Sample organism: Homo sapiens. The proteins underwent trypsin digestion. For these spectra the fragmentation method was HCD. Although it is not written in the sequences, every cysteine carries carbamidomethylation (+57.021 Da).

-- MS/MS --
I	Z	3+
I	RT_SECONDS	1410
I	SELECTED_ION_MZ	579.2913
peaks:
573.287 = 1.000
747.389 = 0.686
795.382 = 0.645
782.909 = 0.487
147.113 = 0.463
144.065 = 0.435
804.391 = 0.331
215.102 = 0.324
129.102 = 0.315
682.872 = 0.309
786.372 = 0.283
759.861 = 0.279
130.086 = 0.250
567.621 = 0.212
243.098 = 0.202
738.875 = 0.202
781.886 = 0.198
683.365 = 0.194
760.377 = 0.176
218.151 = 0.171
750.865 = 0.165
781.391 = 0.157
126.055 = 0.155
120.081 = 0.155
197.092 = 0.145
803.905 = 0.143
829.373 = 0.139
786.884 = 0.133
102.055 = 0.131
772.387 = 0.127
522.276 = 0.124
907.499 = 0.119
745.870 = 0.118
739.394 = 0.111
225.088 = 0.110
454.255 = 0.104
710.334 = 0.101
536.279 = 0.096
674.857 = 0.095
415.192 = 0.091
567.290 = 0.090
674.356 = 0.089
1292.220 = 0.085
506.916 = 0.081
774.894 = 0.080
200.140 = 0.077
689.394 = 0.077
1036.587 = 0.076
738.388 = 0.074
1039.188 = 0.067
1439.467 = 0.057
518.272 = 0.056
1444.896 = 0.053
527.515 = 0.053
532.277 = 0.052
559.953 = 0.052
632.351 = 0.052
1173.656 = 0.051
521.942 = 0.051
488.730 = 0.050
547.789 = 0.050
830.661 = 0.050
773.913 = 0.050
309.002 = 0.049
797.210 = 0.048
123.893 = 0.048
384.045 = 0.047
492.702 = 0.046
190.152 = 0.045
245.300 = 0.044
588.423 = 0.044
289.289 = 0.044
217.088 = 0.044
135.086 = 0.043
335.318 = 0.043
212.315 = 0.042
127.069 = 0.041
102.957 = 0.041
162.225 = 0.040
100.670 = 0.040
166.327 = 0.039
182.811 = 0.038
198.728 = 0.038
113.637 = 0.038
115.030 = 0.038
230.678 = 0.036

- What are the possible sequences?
  (+42.01)-EAETRAEFAERSVAK
Match probability: 99%
Could also be: none

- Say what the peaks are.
  573.287 is parent-H2O+++; 747.389 is y13++; 795.382 is b14++; 782.909 is y14++; 147.113 is y1; 144.065 is a1; 215.102 is a2; 129.102 is y1-H2O; 682.872 is y12++; 786.372 is b14-H2O++; 759.861 is b13++; 130.086 is y1-NH3; 243.098 is b2; 738.875 is y13-NH3++; 218.151 is y2; 750.865 is b13-H2O++; 120.081 is immonium F; 829.373 is b7; 102.055 is immonium E; 522.276 is y14+++; 907.499 is y8; 225.088 is b2-H2O; 454.255 is y8++; 710.334 is b12++; 674.857 is y12-NH3++ M+1; 415.192 is b7++; 674.356 is y12-NH3++; 200.140 is y2-H2O; 689.394 is y6; 738.388 is y13-H2O++; 632.351 is y11++; 488.730 is b8++; 773.913 is y14-H2O++